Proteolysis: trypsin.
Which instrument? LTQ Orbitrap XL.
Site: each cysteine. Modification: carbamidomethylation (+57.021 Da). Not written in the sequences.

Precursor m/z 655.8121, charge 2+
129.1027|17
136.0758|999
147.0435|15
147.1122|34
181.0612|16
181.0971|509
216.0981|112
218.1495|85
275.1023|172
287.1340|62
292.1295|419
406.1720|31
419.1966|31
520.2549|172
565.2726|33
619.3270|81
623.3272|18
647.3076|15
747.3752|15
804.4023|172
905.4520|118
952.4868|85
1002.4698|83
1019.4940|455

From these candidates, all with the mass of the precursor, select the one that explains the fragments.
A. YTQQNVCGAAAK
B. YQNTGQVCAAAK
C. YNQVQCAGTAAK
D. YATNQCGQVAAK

Option B: YQNTGQVCAAAK. Ion matches (b and y): 2 for A, 10 for B, 4 for C and 2 for D.

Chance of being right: 99%
Identified fragments:
129.1027 y1-H2O
136.0758 Y immonium
147.1122 y1
216.0981 internal-NT
218.1495 y2
275.1023 b2-NH3
287.1340 internal-TGQ
292.1295 b2
406.1720 b3
520.2549 y5
565.2726 y11-H2O²⁺
619.3270 y6
747.3752 y7
804.4023 y8
905.4520 y9
1002.4698 y10-NH3
1019.4940 y10